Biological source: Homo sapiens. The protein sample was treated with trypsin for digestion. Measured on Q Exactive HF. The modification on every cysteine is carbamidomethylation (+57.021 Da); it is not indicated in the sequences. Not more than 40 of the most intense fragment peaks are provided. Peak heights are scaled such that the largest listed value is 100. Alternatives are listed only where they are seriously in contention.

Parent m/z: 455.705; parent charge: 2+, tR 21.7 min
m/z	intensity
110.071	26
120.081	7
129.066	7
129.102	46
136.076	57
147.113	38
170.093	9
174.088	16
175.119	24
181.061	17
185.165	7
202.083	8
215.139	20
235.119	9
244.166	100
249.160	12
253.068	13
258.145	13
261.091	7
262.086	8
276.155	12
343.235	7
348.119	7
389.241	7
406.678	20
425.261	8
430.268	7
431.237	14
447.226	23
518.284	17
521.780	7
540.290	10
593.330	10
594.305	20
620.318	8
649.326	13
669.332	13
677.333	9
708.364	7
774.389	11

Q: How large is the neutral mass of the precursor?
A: 909.395 Da, from (m/z − 1.00728) × 2.

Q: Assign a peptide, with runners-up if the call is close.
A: NM[Oxidation]MEIEK (0.99)

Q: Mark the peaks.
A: y1-H2O (129.102), y1 (147.113), y2-H2O (258.145), b2 (262.086), y2 (276.155), y3 (389.241), y4 (518.284), y5 (649.326)

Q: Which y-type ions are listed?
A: y1, y2, y3, y4 and y5.

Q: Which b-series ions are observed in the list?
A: b2.

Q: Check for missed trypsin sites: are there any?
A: It has none.